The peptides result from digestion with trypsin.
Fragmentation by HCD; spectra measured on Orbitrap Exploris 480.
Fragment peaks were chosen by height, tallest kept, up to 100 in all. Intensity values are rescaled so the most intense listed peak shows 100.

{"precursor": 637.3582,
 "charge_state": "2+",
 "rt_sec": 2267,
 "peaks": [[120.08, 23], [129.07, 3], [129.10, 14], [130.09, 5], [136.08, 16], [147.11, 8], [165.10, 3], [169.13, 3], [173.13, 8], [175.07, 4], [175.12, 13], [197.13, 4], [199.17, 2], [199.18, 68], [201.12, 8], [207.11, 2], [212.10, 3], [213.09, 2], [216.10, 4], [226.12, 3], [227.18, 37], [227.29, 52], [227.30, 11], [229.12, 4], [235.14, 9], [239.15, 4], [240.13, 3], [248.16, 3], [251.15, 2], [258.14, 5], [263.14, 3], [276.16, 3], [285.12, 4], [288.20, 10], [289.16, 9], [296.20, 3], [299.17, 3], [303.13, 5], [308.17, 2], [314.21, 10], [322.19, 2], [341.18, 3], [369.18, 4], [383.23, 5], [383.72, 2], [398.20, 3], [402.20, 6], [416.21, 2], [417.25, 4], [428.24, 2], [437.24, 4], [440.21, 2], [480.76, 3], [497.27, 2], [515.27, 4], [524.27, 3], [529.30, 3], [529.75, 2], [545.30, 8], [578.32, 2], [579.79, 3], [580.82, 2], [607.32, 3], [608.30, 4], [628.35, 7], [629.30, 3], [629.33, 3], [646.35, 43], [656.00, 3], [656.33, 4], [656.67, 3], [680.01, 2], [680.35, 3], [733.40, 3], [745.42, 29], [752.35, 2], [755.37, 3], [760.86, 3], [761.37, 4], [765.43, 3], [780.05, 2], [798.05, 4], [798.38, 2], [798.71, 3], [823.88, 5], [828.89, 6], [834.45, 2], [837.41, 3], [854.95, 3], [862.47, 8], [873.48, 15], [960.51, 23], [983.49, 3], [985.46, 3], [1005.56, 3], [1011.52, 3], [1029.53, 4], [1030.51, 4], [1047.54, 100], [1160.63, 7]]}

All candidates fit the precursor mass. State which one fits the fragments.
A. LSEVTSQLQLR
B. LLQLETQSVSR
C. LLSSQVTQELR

Candidate C. In terms of matched b and y ions, the counts are 5 for A, 6 for B and 17 for C.

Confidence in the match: high, 99%
Fragment ions: 175.12 y1; 288.20 y2; 417.25 y3; 545.30 y4; 646.35 y5; 745.42 y6; 873.48 y7; 437.24 y7++; 960.51 y8; 480.76 y8++; 1047.54 y9; 524.27 y9++; 1160.63 y10; 580.82 y10++; 227.18 b2; 314.21 b3; 529.30 b5; 629.33 y5-NH3; 428.24 y7-H2O++; 1029.53 y9-H2O; 1030.51 y9-NH3; 515.27 y9-H2O++; 296.20 b3-H2O; 383.23 b4-H2O; 199.18 a2; 628.35 parent-H2O++; 173.13 internal LS-CO; 175.07 internal SS; 201.12 internal LS; 216.10 internal SQ; 285.12 internal SSQ-H2O; 303.13 internal SSQ; 402.20 internal SSQV; 416.21 internal LSSQ